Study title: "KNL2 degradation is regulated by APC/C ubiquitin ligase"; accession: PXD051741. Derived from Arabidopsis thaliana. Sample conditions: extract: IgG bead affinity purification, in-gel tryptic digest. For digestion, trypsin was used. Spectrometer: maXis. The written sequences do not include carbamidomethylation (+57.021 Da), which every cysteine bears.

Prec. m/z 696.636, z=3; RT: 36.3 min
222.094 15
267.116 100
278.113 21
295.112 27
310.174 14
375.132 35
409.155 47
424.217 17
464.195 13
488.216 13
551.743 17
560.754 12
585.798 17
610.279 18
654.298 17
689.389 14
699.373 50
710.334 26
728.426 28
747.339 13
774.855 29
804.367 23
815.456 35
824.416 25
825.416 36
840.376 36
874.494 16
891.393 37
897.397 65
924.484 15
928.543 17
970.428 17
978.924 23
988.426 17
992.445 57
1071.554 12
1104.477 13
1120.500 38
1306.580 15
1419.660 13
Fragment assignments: {"y2": 310.174, "y3": 424.217, "y5": 610.279, "y6": 747.339, "y7": 804.367, "y8": 891.393, "y9": 992.445, "y10": 1120.500, "y10^2+": 560.754, "y11": 1306.580, "y12": 1419.660, "y12^2+": 710.334, "y13^2+": 774.855, "y14^2+": 840.376, "y15^2+": 897.397, "y16^2+": 978.924, "b2": 295.112, "b3": 409.155, "y9-NH3^2+": 488.216, "y10-H2O^2+": 551.743, "y16-NH3^2+": 970.428, "a2": 267.116, "int YN": 278.113, "int NME": 375.132}
Leading candidate: MYNMELWQTSGHADNYK
Assignment confidence: secure, 99%
Lower-ranked matches: none close
Matched intensity: 68%
Cleavages seen: 14 of 16
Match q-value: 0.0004
Source protein: Threonine--tRNA ligase, mitochondrial 1 (THRRS, O04630)
Residues: 371-387
Protein's organism: Arabidopsis thaliana
Observed mass: 2086.886 Da
Termini: one end was not made by the enzyme
Residues the ladder does not order: A13-D14, Y16-K17